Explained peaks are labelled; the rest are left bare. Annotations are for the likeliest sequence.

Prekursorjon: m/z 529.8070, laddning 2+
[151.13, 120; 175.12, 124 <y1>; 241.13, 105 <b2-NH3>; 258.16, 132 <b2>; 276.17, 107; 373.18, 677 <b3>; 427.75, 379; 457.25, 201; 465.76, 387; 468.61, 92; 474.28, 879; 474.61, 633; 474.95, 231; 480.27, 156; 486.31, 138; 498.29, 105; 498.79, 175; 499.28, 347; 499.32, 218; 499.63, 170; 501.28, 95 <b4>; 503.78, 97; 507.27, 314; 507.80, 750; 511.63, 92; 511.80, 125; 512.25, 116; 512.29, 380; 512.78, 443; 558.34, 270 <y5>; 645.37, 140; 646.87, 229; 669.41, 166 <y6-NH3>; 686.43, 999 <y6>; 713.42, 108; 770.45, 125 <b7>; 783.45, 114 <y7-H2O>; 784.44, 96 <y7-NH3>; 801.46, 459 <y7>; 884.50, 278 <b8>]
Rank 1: TRDKGLVNR
Match probability: 0.99
Alternatives: n/a
PTMs: none; Elemental formula: C43H79N17O14; Calculated monoisotopic mass: 1057.5992 Da; Precursor error: +0.2 ppm; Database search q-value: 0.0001; Precursor neutral mass: 1057.599 Da

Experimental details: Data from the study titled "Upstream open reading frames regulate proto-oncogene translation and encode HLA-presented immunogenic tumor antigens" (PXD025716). The sample material stems from Homo sapiens. Recorded for this sample: material: CD34-enriched hematopoietic progenitor cells from mobilized blood; clinical group: benign (no hematological malignancy); extract: HLA class I peptides (W6/32 immunoaffinity); method: nano-LC-MS/MS, Orbitrap Fusion Lumos, CID, positive. There was no protease digestion in this experiment. Ion dissociation was performed by CID.